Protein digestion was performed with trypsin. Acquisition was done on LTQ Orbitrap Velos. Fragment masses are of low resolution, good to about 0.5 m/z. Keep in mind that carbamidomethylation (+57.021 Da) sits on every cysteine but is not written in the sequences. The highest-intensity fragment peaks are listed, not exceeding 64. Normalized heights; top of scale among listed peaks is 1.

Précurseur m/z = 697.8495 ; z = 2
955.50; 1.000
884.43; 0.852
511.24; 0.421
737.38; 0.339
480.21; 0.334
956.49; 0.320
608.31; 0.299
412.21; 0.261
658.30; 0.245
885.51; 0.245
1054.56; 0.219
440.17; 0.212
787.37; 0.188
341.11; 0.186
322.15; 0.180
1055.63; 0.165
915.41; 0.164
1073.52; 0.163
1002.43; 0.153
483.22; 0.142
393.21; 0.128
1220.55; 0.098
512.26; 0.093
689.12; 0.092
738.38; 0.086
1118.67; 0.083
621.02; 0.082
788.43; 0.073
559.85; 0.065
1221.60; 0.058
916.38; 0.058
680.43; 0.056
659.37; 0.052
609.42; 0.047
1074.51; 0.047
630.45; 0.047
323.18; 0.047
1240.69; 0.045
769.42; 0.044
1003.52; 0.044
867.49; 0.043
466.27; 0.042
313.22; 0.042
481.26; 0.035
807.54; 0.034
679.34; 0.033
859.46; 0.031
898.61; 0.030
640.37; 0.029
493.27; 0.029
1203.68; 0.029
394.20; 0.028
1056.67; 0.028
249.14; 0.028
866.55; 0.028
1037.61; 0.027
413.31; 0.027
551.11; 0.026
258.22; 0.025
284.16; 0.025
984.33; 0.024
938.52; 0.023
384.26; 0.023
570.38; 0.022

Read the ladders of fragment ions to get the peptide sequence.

Precursor (2+) at m/z 697.8495: neutral mass 1393.684 Da.

y series from the C-terminal end, starting value H2O + H+ (19.018):
y2 322.15: +303.13 = possibly F + R, or M(+15.99) + R
y3 393.21: +71.06 = A
y4 480.21: +87.00 = S
y5 608.31: +128.10 = K/Q
y6 737.38: +129.07 = E
y7 884.43: +147.05 = F
y8 955.50: +71.07 = A
y9 1054.56: +99.06 = V
y10 1240.69: +186.13 = W
Intact peptide (MH+) less the final y ion: 154.00 = possibly G + P

b ladder from the N-terminus, baseline proton = 1.007:
b 341.11: +340.10 = an open gap
b 440.17: +99.06 = V
b 511.24: +71.07 = A
b 658.30: +147.06 = F
b 787.37: +129.07 = E
b 915.41: +128.04 = K/Q
b 1002.43: +87.02 = S
b 1073.52: +71.09 = A
b 1220.55: +147.03 = F
MH+ less water exceeds the last b ion by 156.13, corresponding to R

The steps fix [gap 154.00]WVAFE(K/Q)SAFR, where a mass stands for residues that they leave open.

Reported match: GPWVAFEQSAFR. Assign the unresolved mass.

- GP: calculated 154.074, observed 154.00
The whole peptide comes to 1393.678 Da, against 1393.684 measured.

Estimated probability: 99%
Fragment matches: 955.50 is y8, 884.43 is y7, 511.24 is b5, 737.38 is y6, 480.21 is y4, 956.49 is y8 iso1, 608.31 is y5, 412.21 is a4, 658.30 is b6, 885.51 is y7 iso1, 1054.56 is y9, 440.17 is b4, 787.37 is b7, 341.11 is b3, 322.15 is y2, 1055.63 is y9 iso1, 915.41 is b8, 1073.52 is b10, 1002.43 is b9, 483.22 is a5, 393.21 is y3, 1220.55 is b11, 512.26 is b5 iso1, 689.12 is parent-H2O++, 738.38 is y6 iso1, 621.02 is y10++, 788.43 is b7 iso1, 1221.60 is b11 iso1, 916.38 is b8 iso1, 659.37 is b6 iso1, 609.42 is y5 iso1, 1074.51 is b10 iso1, 1240.69 is y10, 769.42 is b7-H2O, 1003.52 is b9 iso1, 313.22 is a3, 481.26 is y4 iso1, 640.37 is b6-H2O, 493.27 is b5-H2O, 394.20 is y3 iso1